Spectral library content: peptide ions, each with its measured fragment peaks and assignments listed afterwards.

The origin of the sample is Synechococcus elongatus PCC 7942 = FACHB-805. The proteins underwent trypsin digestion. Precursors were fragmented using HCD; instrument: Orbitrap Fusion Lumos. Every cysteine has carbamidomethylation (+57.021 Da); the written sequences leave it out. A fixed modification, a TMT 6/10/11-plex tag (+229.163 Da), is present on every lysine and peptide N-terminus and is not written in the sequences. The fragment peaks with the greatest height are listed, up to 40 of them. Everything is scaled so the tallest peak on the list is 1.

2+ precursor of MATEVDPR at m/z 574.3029
* 112.087 -> 0.01 immonium R-NH3
* 115.087 -> 0.01
* 140.082 -> 0.02
* 158.093 -> 0.02 y(1)-NH3
* 175.119 -> 0.20 y(1)
* 198.076 -> 0.01
* 230.170 -> 0.10 tag ion
* 254.161 -> 0.02 y(2)-H2O
* 255.145 -> 0.09 y(2)-NH3
* 272.172 -> 1.00 y(2)
* 333.216 -> 0.03 a(1)
* 361.211 -> 0.07 b(1)
* 402.219 -> 0.01
* 404.253 -> 0.01 a(2)
* 411.221 -> 0.02
* 432.248 -> 0.05 b(2)
* 472.288 -> 0.01
* 473.291 -> 0.04
* 533.296 -> 0.03 b(3)
* 634.343 -> 0.02 a(4)
* 662.339 -> 0.07 b(4)
* 733.412 -> 0.01 a(5)
* 761.407 -> 0.03 b(5)
* 804.449 -> 0.02
* 876.434 -> 0.26 b(6)
* 991.471 -> 0.01
Certainty: almost certain

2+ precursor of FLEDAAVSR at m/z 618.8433
* 110.071 -> 0.19
* 112.087 -> 0.14 immonium R-NH3
* 115.087 -> 0.09
* 116.071 -> 0.10
* 120.081 -> 0.22 immonium F
* 136.076 -> 0.23
* 158.093 -> 0.16 y(1)-NH3
* 173.150 -> 0.07
* 175.119 -> 0.66 y(1)
* 176.160 -> 0.07
* 188.160 -> 0.07
* 230.171 -> 1.00 tag ion
* 245.125 -> 0.18 y(2)-NH3
* 262.152 -> 0.06 y(2)
* 329.239 -> 0.07
* 344.194 -> 0.06 y(3)-NH3
* 345.198 -> 0.08
* 349.244 -> 0.12 a(1)
* 376.276 -> 0.12
* 377.239 -> 0.23 b(1)
* 433.297 -> 0.18
* 490.323 -> 0.10 b(2)
* 503.294 -> 0.35 y(5)
* 517.281 -> 0.09
* 519.296 -> 0.08
* 531.298 -> 0.13
* 587.323 -> 0.13
* 609.835 -> 0.09 precursor-H2O^2
* 734.393 -> 0.31 b(4)
* 747.361 -> 0.08 y(7)
* 802.413 -> 0.07
* 805.428 -> 0.21 b(5)
* 860.447 -> 0.16 y(8)
* 876.467 -> 0.26 b(6)
* 907.496 -> 0.07
* 1007.510 -> 0.07
* 1077.585 -> 0.22
* 1078.569 -> 0.26
* 1079.552 -> 0.38
* 1081.564 -> 0.28
Certainty: almost certain

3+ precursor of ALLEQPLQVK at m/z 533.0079
* 110.071 -> 0.11
* 112.087 -> 0.09
* 120.081 -> 0.15
* 158.092 -> 0.09
* 159.092 -> 0.16
* 175.119 -> 0.48
* 183.113 -> 0.07
* 183.149 -> 0.42 int(PL-CO)
* 211.144 -> 0.13 int(PL)
* 230.170 -> 0.66 tag ion
* 240.098 -> 0.09
* 266.693 -> 0.16
* 293.200 -> 0.09
* 301.208 -> 0.14 b(1)
* 328.713 -> 0.15
* 339.203 -> 0.13 int(QPL)
* 343.255 -> 0.12
* 376.276 -> 0.86 y(1)
* 407.275 -> 0.07 y(5)^2
* 414.292 -> 0.56 b(2)
* 442.324 -> 0.08
* 475.344 -> 0.70 y(2)
* 489.360 -> 0.08
* 527.376 -> 0.83 b(3)
* 586.377 -> 0.29 y(3)-NH3
* 603.403 -> 0.93 y(3)
* 628.420 -> 0.11 a(4)
* 656.418 -> 1.00 b(4)
* 663.366 -> 0.12
* 673.446 -> 0.17
* 716.487 -> 0.24 y(4)
* 718.926 -> 0.09
* 719.933 -> 0.12
* 756.480 -> 0.16 a(5)
* 776.447 -> 0.09
* 784.477 -> 0.94 b(5)
* 813.539 -> 0.28 y(5)
* 905.515 -> 0.13
* 906.524 -> 0.15
* 908.532 -> 0.19
Certainty: almost certain

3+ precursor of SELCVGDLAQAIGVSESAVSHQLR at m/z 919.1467
* 133.043 -> 0.06 immonium C(cam)
* 172.108 -> 0.05 int(AQ-CO)
* 175.119 -> 0.06 y(1)
* 185.129 -> 0.05 int(LA)
* 200.103 -> 0.20 int(AQ)
* 271.141 -> 0.06 int(AQA)
* 272.124 -> 0.14 int(VGD)
* 360.184 -> 0.13
* 364.213 -> 0.12
* 409.718 -> 0.20
* 416.262 -> 0.05 y(3)
* 438.229 -> 0.07
* 446.245 -> 0.09 b(2)
* 495.742 -> 0.15
* 552.285 -> 0.17
* 553.321 -> 0.06 y(4)
* 559.329 -> 0.17 b(3)
* 587.803 -> 0.11
* 628.351 -> 0.06
* 640.353 -> 0.17 y(5)
* 687.351 -> 0.14
* 719.360 -> 0.40 b(4)
* 739.421 -> 0.10 y(6)
* 810.458 -> 0.09 y(7)
* 818.429 -> 0.20 b(5)
* 875.451 -> 0.07 b(6)
* 897.491 -> 0.21 y(8)
* 990.477 -> 1.00 b(7)
* 1026.534 -> 0.13 y(9)
* 1103.561 -> 0.23 b(8)
* 1113.565 -> 0.45 y(10)
* 1174.598 -> 0.32 b(9)
* 1212.633 -> 0.13 y(11)
* 1252.636 -> 0.06 y(12)-NH3
* 1269.655 -> 0.75 y(12)
* 1302.655 -> 0.09 b(10)
* 1373.694 -> 0.09 b(11)
* 1382.739 -> 0.24 y(13)
* 1453.776 -> 0.16 y(14)
* 1581.836 -> 0.07 y(15)
Certainty: almost certain

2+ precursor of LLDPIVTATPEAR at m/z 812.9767
* 110.071 -> 0.07
* 117.176 -> 0.04
* 120.081 -> 0.06
* 136.076 -> 0.04
* 173.150 -> 0.07
* 175.119 -> 0.29 y(1)
* 175.157 -> 0.05
* 176.160 -> 0.08
* 183.150 -> 0.05 int(PI-CO)
* 188.160 -> 0.04
* 211.144 -> 0.05 int(PI)
* 227.103 -> 0.06 int(PE)
* 230.171 -> 0.66 tag ion
* 246.156 -> 0.29 y(2)
* 315.260 -> 0.26 a(1)
* 343.255 -> 0.45 b(1)
* 428.344 -> 0.05 a(2)
* 455.226 -> 0.14 y(4)-NH3
* 456.339 -> 0.19 b(2)
* 472.252 -> 0.11 y(4)
* 482.304 -> 0.04 int(PIVTA)
* 499.381 -> 0.06
* 570.362 -> 0.04
* 571.366 -> 0.98 b(3)
* 644.340 -> 0.04 y(6)
* 668.418 -> 0.06 b(4)
* 745.385 -> 0.09 y(7)
* 781.503 -> 0.11 b(5)
* 790.965 -> 0.09
* 844.454 -> 0.08 y(8)
* 880.571 -> 0.09 b(6)
* 981.621 -> 0.04 b(7)
* 1010.563 -> 0.09
* 1054.590 -> 1.00 y(10)
* 1153.701 -> 0.06 b(9)
* 1169.617 -> 0.14 y(11)
* 1282.702 -> 0.15 y(12)
* 1395.785 -> 0.05
* 1467.824 -> 0.16
* 1468.826 -> 0.19
Certainty: almost certain

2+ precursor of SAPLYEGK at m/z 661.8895
* 173.150 -> 0.07
* 176.160 -> 0.09
* 183.149 -> 0.09 int(PL-CO)
* 186.153 -> 0.05
* 188.160 -> 0.07
* 211.144 -> 0.08 int(PL)
* 230.171 -> 1.00 tag ion
* 289.208 -> 0.19 a(1)
* 317.203 -> 0.57 b(1)
* 360.245 -> 0.41 a(2)
* 370.230 -> 0.06 b(2)-H2O
* 376.276 -> 0.18 y(1)
* 388.240 -> 0.74 b(2)
* 433.297 -> 0.45 y(2)
* 468.273 -> 0.05 y(6)^2
* 485.293 -> 0.07 b(3)
* 562.340 -> 0.31 y(3)
* 570.382 -> 0.09 a(4)
* 598.376 -> 0.20 b(4)
* 607.381 -> 0.22
* 652.884 -> 0.09 precursor-H2O^2
* 725.404 -> 0.34 y(4)
* 733.444 -> 0.08 a(5)
* 761.441 -> 0.15 b(5)
* 778.414 -> 0.07
* 780.424 -> 0.05
* 814.461 -> 0.05
* 838.486 -> 0.12 y(5)
* 862.487 -> 0.06 a(6)
* 890.482 -> 0.19 b(6)
* 934.534 -> 0.04
* 935.540 -> 0.71 y(6)
* 947.504 -> 0.04 b(7)
* 965.515 -> 0.06
* 1006.577 -> 0.16 y(7)
* 1093.610 -> 0.18
* 1147.628 -> 0.06
* 1163.670 -> 0.10
* 1164.648 -> 0.15
* 1165.645 -> 0.81
Certainty: almost certain